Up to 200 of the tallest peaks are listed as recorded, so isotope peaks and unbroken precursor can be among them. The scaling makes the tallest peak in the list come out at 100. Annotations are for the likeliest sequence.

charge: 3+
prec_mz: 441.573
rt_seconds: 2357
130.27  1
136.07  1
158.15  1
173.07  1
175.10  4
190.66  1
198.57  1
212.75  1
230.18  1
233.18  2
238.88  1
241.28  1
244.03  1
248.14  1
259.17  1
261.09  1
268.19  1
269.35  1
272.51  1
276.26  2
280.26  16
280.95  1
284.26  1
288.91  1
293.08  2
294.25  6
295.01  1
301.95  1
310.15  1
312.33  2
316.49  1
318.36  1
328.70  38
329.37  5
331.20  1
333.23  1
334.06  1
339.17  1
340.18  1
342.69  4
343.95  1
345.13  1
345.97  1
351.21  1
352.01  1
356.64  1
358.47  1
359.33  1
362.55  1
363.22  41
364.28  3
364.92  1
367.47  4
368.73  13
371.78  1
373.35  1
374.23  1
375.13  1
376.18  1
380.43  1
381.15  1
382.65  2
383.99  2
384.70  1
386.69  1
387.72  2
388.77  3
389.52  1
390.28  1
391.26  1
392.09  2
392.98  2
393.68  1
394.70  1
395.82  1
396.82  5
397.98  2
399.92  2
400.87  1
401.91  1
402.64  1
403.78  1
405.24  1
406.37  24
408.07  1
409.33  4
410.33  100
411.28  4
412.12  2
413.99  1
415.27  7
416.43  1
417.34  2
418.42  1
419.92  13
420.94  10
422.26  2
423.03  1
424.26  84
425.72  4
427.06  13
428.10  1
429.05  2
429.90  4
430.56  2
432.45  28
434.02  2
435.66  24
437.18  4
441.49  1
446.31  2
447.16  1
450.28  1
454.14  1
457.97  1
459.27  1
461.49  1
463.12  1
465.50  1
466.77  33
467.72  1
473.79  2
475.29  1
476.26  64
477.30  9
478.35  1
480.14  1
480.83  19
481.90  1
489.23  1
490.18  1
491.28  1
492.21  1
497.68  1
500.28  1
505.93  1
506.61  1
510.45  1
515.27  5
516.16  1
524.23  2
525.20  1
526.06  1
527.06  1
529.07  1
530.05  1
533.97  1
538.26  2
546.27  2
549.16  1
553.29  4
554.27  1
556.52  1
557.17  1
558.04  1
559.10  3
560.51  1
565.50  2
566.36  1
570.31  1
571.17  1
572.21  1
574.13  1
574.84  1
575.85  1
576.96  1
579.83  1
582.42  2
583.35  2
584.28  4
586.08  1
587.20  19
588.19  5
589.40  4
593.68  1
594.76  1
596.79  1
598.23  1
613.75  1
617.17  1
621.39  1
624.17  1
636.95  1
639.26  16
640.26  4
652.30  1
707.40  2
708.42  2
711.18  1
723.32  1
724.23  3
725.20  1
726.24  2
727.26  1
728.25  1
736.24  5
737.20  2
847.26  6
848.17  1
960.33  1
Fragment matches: 175.10 = y1; 276.26 = y2; 363.22 = y3; 476.26 = y4; 639.26 = y5; 736.24 = y6; 368.73 = y6++; 587.20 = b2; 294.25 = b2++; 342.69 = b3++; 847.26 = b4; 480.83 = b5++; 524.23 = b6++; 424.26 = b1 or b4++; 435.66 = precursor-H2O+++; 364.28 = y3 isotope; 477.30 = y4 isotope; 588.19 = b2 isotope; 640.26 = y5 isotope; 737.20 = y6 isotope; 848.17 = b4 isotope
Likeliest peptide: (tmt)-H(cam)YPYISTR
Confidence in the match: leaning
Other possibilities: none close
Neutral mass: 1321.697 Da

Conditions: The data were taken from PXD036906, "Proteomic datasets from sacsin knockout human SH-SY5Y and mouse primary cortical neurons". organism=Mus musculus. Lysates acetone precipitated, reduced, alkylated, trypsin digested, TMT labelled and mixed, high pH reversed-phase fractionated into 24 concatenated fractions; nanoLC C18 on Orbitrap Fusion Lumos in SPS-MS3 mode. Proteolysis: trypsin. The method of fragmentation was CID. Fragments were measured at unit resolution, so match them within 0.5 m/z.